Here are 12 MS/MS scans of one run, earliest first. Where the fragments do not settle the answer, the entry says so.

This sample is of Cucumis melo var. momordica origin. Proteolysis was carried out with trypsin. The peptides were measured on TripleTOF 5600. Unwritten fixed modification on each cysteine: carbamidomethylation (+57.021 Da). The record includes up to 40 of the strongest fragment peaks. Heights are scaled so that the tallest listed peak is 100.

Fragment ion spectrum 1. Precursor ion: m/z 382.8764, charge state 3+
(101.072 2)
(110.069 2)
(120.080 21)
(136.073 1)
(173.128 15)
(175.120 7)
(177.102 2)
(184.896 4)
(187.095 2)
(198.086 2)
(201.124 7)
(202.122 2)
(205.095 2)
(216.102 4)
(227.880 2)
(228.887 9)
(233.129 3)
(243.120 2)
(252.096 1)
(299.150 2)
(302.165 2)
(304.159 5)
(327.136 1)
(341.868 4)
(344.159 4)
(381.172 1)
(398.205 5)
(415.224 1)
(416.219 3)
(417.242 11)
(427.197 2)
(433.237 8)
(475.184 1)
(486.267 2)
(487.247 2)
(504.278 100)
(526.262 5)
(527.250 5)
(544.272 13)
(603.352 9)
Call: TVTNQVSLER
Estimated confidence: confident, 99%
Other candidates: none found
Precursor error: +2.9 ppm
Backbone bonds with an ion: 8 of 9
Neutral mass: 1145.607 Da
Order not shown by the fragments: T1-V2
Marked peaks:
(101.072 2) imm(Q)
(110.069 2) ?
(120.080 21) ?
(136.073 1) ?
(173.128 15) a2
(175.120 7) y1
(177.102 2) ?
(184.896 4) ?
(187.095 2) ?
(198.086 2) ?
(201.124 7) b2
(202.122 2) ?
(205.095 2) ?
(216.102 4) ?
(227.880 2) ?
(228.887 9) ?
(233.129 3) ?
(243.120 2) ?
(252.096 1) ?
(299.150 2) ?
(302.165 2) b3
(304.159 5) y2
(327.136 1) ?
(341.868 4) ?
(344.159 4) int TNQ
(381.172 1) ?
(398.205 5) b4-H2O
(415.224 1) ?
(416.219 3) b4
(417.242 11) y3
(427.197 2) ?
(433.237 8) ?
(475.184 1) ?
(486.267 2) y4-H2O
(487.247 2) y4-NH3
(504.278 100) y4
(526.262 5) b5-H2O
(527.250 5) b5-NH3
(544.272 13) b5
(603.352 9) y5

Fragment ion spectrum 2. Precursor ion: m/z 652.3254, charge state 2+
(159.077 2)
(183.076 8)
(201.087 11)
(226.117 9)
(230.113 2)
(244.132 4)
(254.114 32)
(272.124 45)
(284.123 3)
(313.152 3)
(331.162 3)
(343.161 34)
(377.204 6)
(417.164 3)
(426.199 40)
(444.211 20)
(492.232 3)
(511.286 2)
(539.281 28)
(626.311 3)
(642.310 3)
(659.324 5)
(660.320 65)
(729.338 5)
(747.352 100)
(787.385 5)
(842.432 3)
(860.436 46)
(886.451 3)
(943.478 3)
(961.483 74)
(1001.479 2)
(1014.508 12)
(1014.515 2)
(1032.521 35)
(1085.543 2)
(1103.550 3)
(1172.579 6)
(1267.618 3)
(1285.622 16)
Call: (+42.01)-ASAATLSPADTEK
Estimated confidence: confident, 99%
Other candidates: none found
Precursor error: +4.5 ppm
Backbone bonds with an ion: 8 of 12
Neutral mass: 1302.636 Da
Order not shown by the fragments: A1-S2, P8-A9, T11-K13
Marked peaks:
(159.077 2) int SA
(183.076 8) b2-H2O
(201.087 11) b2
(226.117 9) ?
(230.113 2) int SAA
(244.132 4) a3
(254.114 32) b3-H2O
(272.124 45) b3
(284.123 3) int PAD
(313.152 3) ?
(331.162 3) int SAAT
(343.161 34) b4
(377.204 6) y3
(417.164 3) int ADTE
(426.199 40) b5-H2O
(444.211 20) b5
(492.232 3) y4
(511.286 2) ?
(539.281 28) b6-H2O
(626.311 3) b7-H2O
(642.310 3) y6-H2O
(659.324 5) ?
(660.320 65) y6
(729.338 5) y7-H2O
(747.352 100) y7
(787.385 5) ?
(842.432 3) y8-H2O
(860.436 46) y8
(886.451 3) ?
(943.478 3) y9-H2O
(961.483 74) y9
(1001.479 2) ?
(1014.508 12) y10-H2O
(1014.515 2) ?
(1032.521 35) y10
(1085.543 2) y11-H2O
(1103.550 3) y11
(1172.579 6) y12-H2O
(1267.618 3) ?
(1285.622 16) ?

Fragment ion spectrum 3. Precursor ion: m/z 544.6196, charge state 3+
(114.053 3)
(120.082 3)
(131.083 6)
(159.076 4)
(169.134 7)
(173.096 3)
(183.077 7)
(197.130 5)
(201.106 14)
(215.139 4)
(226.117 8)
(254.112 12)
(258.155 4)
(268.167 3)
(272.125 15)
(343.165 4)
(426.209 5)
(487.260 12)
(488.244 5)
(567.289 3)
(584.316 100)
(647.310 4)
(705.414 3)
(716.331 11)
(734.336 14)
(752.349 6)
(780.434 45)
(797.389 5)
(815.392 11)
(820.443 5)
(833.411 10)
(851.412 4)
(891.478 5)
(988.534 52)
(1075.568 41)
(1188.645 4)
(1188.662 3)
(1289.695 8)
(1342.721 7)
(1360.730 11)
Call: (+42.01)-ASAATLSPADTEKLSK
Estimated confidence: confident, 99%
Other candidates: none found
Precursor error: -2.7 ppm
Backbone bonds with an ion: 9 of 15
Neutral mass: 1630.837 Da
Order not shown by the fragments: S2-A3, T11-K16
Marked peaks:
(114.053 3) b1
(120.082 3) ?
(131.083 6) ?
(159.076 4) ?
(169.134 7) ?
(173.096 3) ?
(183.077 7) b2-H2O
(197.130 5) ?
(201.106 14) ?
(215.139 4) ?
(226.117 8) ?
(254.112 12) b3-H2O
(258.155 4) ?
(268.167 3) ?
(272.125 15) b3
(343.165 4) b4
(426.209 5) ?
(487.260 12) ?
(488.244 5) ?
(567.289 3) ?
(584.316 100) ?
(647.310 4) ?
(705.414 3) y6
(716.331 11) ?
(734.336 14) ?
(752.349 6) ?
(780.434 45) ?
(797.389 5) ?
(815.392 11) ?
(820.443 5) y7
(833.411 10) ?
(851.412 4) ?
(891.478 5) y8
(988.534 52) y9
(1075.568 41) y10
(1188.645 4) y11
(1188.662 3) ?
(1289.695 8) y12
(1342.721 7) y13-H2O
(1360.730 11) y13

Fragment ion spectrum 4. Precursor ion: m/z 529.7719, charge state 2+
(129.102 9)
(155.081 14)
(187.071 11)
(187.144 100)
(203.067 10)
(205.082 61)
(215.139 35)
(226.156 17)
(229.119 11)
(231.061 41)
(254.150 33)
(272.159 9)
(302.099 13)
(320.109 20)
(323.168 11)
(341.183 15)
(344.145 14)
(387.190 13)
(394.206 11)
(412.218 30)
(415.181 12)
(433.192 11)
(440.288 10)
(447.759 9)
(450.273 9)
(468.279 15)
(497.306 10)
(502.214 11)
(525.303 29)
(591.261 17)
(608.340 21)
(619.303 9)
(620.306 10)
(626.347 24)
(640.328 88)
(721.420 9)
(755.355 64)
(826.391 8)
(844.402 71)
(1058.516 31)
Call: TLPGVSALDDA
Estimated confidence: confident, 99%
Other candidates: none found
Precursor error: +0.1 ppm
Backbone bonds with an ion: 5 of 10
Neutral mass: 1057.529 Da
Order not shown by the fragments: T1-L2, P3-V5, S6-A7, D10-A11
Marked peaks:
(129.102 9) ?
(155.081 14) int PG
(187.071 11) y2-H2O
(187.144 100) a2
(203.067 10) int DD-CO
(205.082 61) y2
(215.139 35) b2
(226.156 17) ?
(229.119 11) int LD
(231.061 41) int DD
(254.150 33) int PGV
(272.159 9) int SAL
(302.099 13) y3-H2O
(320.109 20) y3
(323.168 11) ?
(341.183 15) int PGVS
(344.145 14) int LDD
(387.190 13) ?
(394.206 11) ?
(412.218 30) int PGVSA
(415.181 12) y4-H2O
(433.192 11) y4
(440.288 10) a5
(447.759 9) ?
(450.273 9) b5-H2O
(468.279 15) b5
(497.306 10) ?
(502.214 11) ?
(525.303 29) int PGVSAL
(591.261 17) y6
(608.340 21) b7-H2O
(619.303 9) ?
(620.306 10) ?
(626.347 24) b7
(640.328 88) ?
(721.420 9) b8-H2O
(755.355 64) ?
(826.391 8) y9-H2O
(844.402 71) y9
(1058.516 31) ?

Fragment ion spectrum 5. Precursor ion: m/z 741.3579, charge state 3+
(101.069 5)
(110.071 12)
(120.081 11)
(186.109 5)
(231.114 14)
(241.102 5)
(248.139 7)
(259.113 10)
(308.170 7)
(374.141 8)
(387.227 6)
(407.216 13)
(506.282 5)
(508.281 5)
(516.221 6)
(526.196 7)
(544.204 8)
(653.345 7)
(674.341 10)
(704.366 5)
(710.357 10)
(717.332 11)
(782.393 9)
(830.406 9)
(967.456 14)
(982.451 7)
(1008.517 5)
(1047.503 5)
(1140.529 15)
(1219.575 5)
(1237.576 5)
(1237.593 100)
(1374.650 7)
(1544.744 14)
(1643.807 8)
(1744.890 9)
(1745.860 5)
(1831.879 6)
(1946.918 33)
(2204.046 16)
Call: QFDSTVGIHPSAAEEFVTMR
Estimated confidence: confident, 99%
Other candidates: none found
Precursor error: +2.0 ppm
Backbone bonds with an ion: 13 of 19
Neutral mass: 2221.052 Da
Order not shown by the fragments: G7-I8, S11-A12, A13-E14, V17-R20
Marked peaks:
(101.069 5) a1
(110.071 12) imm(H)
(120.081 11) imm(F)
(186.109 5) ?
(231.114 14) ?
(241.102 5) ?
(248.139 7) a2
(259.113 10) ?
(308.170 7) int GIH
(374.141 8) b3-NH3
(387.227 6) ?
(407.216 13) ?
(506.282 5) y4
(508.281 5) ?
(516.221 6) ?
(526.196 7) ?
(544.204 8) ?
(653.345 7) y5
(674.341 10) ?
(704.366 5) ?
(710.357 10) ?
(717.332 11) b7-H2O
(782.393 9) y6
(830.406 9) b8-H2O
(967.456 14) b9-H2O
(982.451 7) y8
(1008.517 5) ?
(1047.503 5) y19^2
(1140.529 15) y10
(1219.575 5) y11-H2O
(1237.576 5) ?
(1237.593 100) y11
(1374.650 7) y12
(1544.744 14) y14
(1643.807 8) y15
(1744.890 9) y16
(1745.860 5) ?
(1831.879 6) y17
(1946.918 33) y18
(2204.046 16) ?

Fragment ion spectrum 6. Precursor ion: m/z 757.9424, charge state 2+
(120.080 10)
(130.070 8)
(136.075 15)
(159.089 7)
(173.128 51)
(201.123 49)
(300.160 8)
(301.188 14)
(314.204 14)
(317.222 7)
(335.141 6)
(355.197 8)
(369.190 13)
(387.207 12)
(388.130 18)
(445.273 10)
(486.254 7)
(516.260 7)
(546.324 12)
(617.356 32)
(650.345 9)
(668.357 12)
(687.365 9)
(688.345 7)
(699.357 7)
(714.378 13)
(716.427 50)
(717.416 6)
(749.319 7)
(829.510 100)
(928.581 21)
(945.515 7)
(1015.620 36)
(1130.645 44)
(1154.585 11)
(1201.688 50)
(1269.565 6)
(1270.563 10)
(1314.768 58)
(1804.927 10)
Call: TVLADSVIVATGAVAK
Estimated confidence: confident, 99%
Other candidates: none found
Precursor error: -0.9 ppm
Backbone bonds with an ion: 11 of 15
Neutral mass: 1513.870 Da
Order not shown by the fragments: T1-V2, G12-A13, V14-K16
Marked peaks:
(120.080 10) ?
(130.070 8) ?
(136.075 15) ?
(159.089 7) ?
(173.128 51) a2
(201.123 49) b2
(300.160 8) ?
(301.188 14) ?
(314.204 14) b3
(317.222 7) y3
(335.141 6) ?
(355.197 8) ?
(369.190 13) ?
(387.207 12) ?
(388.130 18) ?
(445.273 10) y5
(486.254 7) ?
(516.260 7) ?
(546.324 12) y6
(617.356 32) y7
(650.345 9) ?
(668.357 12) b7-H2O
(687.365 9) ?
(688.345 7) ?
(699.357 7) ?
(714.378 13) ?
(716.427 50) y8
(717.416 6) ?
(749.319 7) ?
(829.510 100) y9
(928.581 21) y10
(945.515 7) ?
(1015.620 36) y11
(1130.645 44) y12
(1154.585 11) ?
(1201.688 50) y13
(1269.565 6) ?
(1270.563 10) ?
(1314.768 58) y14
(1804.927 10) ?

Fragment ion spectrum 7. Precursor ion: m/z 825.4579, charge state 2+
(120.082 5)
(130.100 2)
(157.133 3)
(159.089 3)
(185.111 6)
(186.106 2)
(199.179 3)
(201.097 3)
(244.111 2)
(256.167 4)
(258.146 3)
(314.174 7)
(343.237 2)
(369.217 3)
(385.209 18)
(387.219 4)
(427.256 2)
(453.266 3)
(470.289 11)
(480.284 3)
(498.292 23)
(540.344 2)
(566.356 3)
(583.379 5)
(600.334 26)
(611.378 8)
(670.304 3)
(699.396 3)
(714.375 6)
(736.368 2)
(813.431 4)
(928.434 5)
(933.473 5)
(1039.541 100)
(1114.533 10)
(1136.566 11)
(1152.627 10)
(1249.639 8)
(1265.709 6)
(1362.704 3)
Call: AIAELIPNEVPNIEK
Estimated confidence: probable, 90%
Other candidates: none found
Precursor error: -1.4 ppm
Backbone bonds with an ion: 5 of 14
Neutral mass: 1648.901 Da
Order not shown by the fragments: A1-A3, P7-V10, P11-K15
Marked peaks:
(120.082 5) ?
(130.100 2) ?
(157.133 3) a2
(159.089 3) ?
(185.111 6) ?
(186.106 2) ?
(199.179 3) ?
(201.097 3) ?
(244.111 2) ?
(256.167 4) b3
(258.146 3) y2-H2O
(314.174 7) int IAE
(343.237 2) ?
(369.217 3) ?
(385.209 18) b4
(387.219 4) ?
(427.256 2) int IAEL
(453.266 3) ?
(470.289 11) ?
(480.284 3) b5-H2O
(498.292 23) b5
(540.344 2) ?
(566.356 3) ?
(583.379 5) a6
(600.334 26) y5
(611.378 8) b6
(670.304 3) ?
(699.396 3) ?
(714.375 6) ?
(736.368 2) ?
(813.431 4) ?
(928.434 5) ?
(933.473 5) ?
(1039.541 100) y9
(1114.533 10) ?
(1136.566 11) ?
(1152.627 10) y10
(1249.639 8) ?
(1265.709 6) y11
(1362.704 3) ?

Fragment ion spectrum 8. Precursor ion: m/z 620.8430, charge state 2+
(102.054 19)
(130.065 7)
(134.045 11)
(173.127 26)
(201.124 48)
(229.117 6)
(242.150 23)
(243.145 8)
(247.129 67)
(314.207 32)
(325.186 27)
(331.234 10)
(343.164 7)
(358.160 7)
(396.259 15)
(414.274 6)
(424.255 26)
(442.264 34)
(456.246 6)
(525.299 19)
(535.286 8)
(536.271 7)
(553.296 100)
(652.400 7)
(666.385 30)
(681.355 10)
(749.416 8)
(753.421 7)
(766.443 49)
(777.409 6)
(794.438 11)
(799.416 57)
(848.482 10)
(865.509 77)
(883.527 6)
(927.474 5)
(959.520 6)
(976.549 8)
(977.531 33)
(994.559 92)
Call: LSQIPVNQWR
Estimated confidence: possible, 45%
Other candidates: LSIQPVNQWR (unlikely, 5%); other (possible, 50%)
Neutral mass: 1239.671 Da
Marked peaks, assuming the first:
(102.054 19) ?
(130.065 7) ?
(134.045 11) ?
(173.127 26) a2
(201.124 48) b2
(229.117 6) ?
(242.150 23) ?
(243.145 8) ?
(247.129 67) ?
(314.207 32) ?
(325.186 27) ?
(331.234 10) ?
(343.164 7) ?
(358.160 7) ?
(396.259 15) ?
(414.274 6) a4
(424.255 26) b4-H2O
(442.264 34) b4
(456.246 6) ?
(525.299 19) ?
(535.286 8) ?
(536.271 7) ?
(553.296 100) ?
(652.400 7) ?
(666.385 30) ?
(681.355 10) ?
(749.416 8) ?
(753.421 7) ?
(766.443 49) ?
(777.409 6) ?
(794.438 11) ?
(799.416 57) y6
(848.482 10) ?
(865.509 77) ?
(883.527 6) ?
(927.474 5) ?
(959.520 6) ?
(976.549 8) ?
(977.531 33) ?
(994.559 92) ?

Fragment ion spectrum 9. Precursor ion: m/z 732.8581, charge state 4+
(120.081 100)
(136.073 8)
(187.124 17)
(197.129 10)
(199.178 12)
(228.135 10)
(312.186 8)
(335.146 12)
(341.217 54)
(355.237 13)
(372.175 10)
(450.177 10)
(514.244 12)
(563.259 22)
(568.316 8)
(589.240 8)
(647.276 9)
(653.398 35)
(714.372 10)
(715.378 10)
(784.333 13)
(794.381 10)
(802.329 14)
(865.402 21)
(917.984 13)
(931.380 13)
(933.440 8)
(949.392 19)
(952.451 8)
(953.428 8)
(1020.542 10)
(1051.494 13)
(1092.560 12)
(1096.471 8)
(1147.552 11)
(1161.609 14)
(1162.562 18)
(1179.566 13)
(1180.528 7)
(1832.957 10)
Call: VGTDWEGGFFPLTLNFSEDYPSKPPK
Estimated confidence: probable, 90%
Other candidates: none found
Precursor error: +0.5 ppm
Backbone bonds with an ion: 7 of 25
Neutral mass: 2927.403 Da
Order not shown by the fragments: V1-G7, P11-F16, S17-Y20, P21-K23, P24-K26
Marked peaks:
(120.081 100) imm(F)
(136.073 8) imm(Y)
(187.124 17) ?
(197.129 10) ?
(199.178 12) ?
(228.135 10) int LN
(312.186 8) ?
(335.146 12) ?
(341.217 54) y3
(355.237 13) ?
(372.175 10) ?
(450.177 10) ?
(514.244 12) ?
(563.259 22) ?
(568.316 8) ?
(589.240 8) ?
(647.276 9) ?
(653.398 35) y6
(714.372 10) ?
(715.378 10) ?
(784.333 13) b8-H2O
(794.381 10) ?
(802.329 14) b8
(865.402 21) ?
(917.984 13) ?
(931.380 13) b9-H2O
(933.440 8) ?
(949.392 19) b9
(952.451 8) ?
(953.428 8) ?
(1020.542 10) ?
(1051.494 13) ?
(1092.560 12) y19^2
(1096.471 8) b10
(1147.552 11) y10
(1161.609 14) ?
(1162.562 18) ?
(1179.566 13) ?
(1180.528 7) ?
(1832.957 10) y16

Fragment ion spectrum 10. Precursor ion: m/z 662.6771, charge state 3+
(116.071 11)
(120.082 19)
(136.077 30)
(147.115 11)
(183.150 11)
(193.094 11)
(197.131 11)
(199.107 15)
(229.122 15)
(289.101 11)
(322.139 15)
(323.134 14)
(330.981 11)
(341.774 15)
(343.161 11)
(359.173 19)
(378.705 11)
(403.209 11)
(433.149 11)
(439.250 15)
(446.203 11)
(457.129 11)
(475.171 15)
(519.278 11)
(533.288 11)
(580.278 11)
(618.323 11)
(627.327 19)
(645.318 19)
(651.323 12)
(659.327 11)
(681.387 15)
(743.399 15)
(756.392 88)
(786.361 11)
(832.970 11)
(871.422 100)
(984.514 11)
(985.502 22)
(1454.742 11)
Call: GYTPILDELLDPENQIR
Estimated confidence: probable, 90%
Other candidates: none found
Precursor error: -0.6 ppm
Backbone bonds with an ion: 5 of 16
Neutral mass: 1985.009 Da
Order not shown by the fragments: G1-T3, P4-I5, L6-L9, P12-R17
Marked peaks:
(116.071 11) ?
(120.082 19) ?
(136.077 30) imm(Y)
(147.115 11) ?
(183.150 11) ?
(193.094 11) a2
(197.131 11) ?
(199.107 15) ?
(229.122 15) ?
(289.101 11) ?
(322.139 15) b3
(323.134 14) ?
(330.981 11) ?
(341.774 15) ?
(343.161 11) ?
(359.173 19) ?
(378.705 11) y6^2
(403.209 11) ?
(433.149 11) ?
(439.250 15) int PILD
(446.203 11) ?
(457.129 11) ?
(475.171 15) ?
(519.278 11) ?
(533.288 11) ?
(580.278 11) ?
(618.323 11) ?
(627.327 19) ?
(645.318 19) ?
(651.323 12) ?
(659.327 11) ?
(681.387 15) ?
(743.399 15) ?
(756.392 88) y6
(786.361 11) ?
(832.970 11) ?
(871.422 100) y7
(984.514 11) y8
(985.502 22) ?
(1454.742 11) y12

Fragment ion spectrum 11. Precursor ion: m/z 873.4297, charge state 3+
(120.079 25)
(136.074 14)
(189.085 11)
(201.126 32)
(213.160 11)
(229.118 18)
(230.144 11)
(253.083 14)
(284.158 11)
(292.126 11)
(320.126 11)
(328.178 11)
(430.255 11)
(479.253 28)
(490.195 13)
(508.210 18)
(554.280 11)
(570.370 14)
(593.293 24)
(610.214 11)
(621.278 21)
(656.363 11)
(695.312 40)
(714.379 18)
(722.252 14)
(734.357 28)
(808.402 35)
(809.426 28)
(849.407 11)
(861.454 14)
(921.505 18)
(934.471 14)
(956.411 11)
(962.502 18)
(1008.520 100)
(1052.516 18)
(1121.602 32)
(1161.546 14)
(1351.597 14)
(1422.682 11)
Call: TDYQLIDISEDGFISLLTDSGSTK
Estimated confidence: probable, 90%
Other candidates: none found
Precursor error: +1.0 ppm
Backbone bonds with an ion: 9 of 23
Neutral mass: 2617.267 Da
Order not shown by the fragments: T1-Q4, I6-D7, I8-F13, T18-D19, S20-K24
Marked peaks:
(120.079 25) imm(F)
(136.074 14) imm(Y)
(189.085 11) a2
(201.126 32) ?
(213.160 11) ?
(229.118 18) int ID
(230.144 11) ?
(253.083 14) ?
(284.158 11) ?
(292.126 11) ?
(320.126 11) int DGF
(328.178 11) ?
(430.255 11) ?
(479.253 28) y5
(490.195 13) b4-H2O
(508.210 18) b4
(554.280 11) ?
(570.370 14) ?
(593.293 24) a5
(610.214 11) ?
(621.278 21) b5
(656.363 11) ?
(695.312 40) y7
(714.379 18) ?
(722.252 14) ?
(734.357 28) ?
(808.402 35) y8
(809.426 28) ?
(849.407 11) b7
(861.454 14) ?
(921.505 18) y9
(934.471 14) ?
(956.411 11) ?
(962.502 18) ?
(1008.520 100) y10
(1052.516 18) ?
(1121.602 32) y11
(1161.546 14) b10-NH3
(1351.597 14) ?
(1422.682 11) ?

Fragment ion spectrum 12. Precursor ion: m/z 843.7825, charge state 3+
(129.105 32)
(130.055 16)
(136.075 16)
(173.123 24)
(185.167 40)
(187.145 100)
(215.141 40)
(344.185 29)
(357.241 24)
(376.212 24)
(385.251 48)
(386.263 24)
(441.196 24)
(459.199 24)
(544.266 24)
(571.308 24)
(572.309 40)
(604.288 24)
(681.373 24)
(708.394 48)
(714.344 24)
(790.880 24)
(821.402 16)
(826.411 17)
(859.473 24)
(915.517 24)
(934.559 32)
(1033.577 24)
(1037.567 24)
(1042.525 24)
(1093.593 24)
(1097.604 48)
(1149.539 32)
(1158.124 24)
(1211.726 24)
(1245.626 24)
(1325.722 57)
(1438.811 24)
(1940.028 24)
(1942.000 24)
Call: TLEDLQLDYLDLYLIHWPIR
Estimated confidence: probable, 90%
Other candidates: none found
Precursor error: -2.3 ppm
Backbone bonds with an ion: 9 of 19
Neutral mass: 2528.326 Da
Order not shown by the fragments: T1-L2, D4-Q6, L7-Y9, D11-L12, H16-W17, P18-R20
Marked peaks:
(129.105 32) ?
(130.055 16) ?
(136.075 16) imm(Y)
(173.123 24) ?
(185.167 40) ?
(187.145 100) a2
(215.141 40) b2
(344.185 29) b3
(357.241 24) ?
(376.212 24) ?
(385.251 48) y3
(386.263 24) ?
(441.196 24) b4-H2O
(459.199 24) ?
(544.266 24) ?
(571.308 24) ?
(572.309 40) ?
(604.288 24) ?
(681.373 24) ?
(708.394 48) y5
(714.344 24) ?
(790.880 24) ?
(821.402 16) ?
(826.411 17) ?
(859.473 24) ?
(915.517 24) y14^2
(934.559 32) y7
(1033.577 24) ?
(1037.567 24) ?
(1042.525 24) ?
(1093.593 24) y17^2
(1097.604 48) y8
(1149.539 32) ?
(1158.124 24) y18^2
(1211.726 24) ?
(1245.626 24) ?
(1325.722 57) y10
(1438.811 24) y11
(1940.028 24) y15-H2O
(1942.000 24) b16-NH3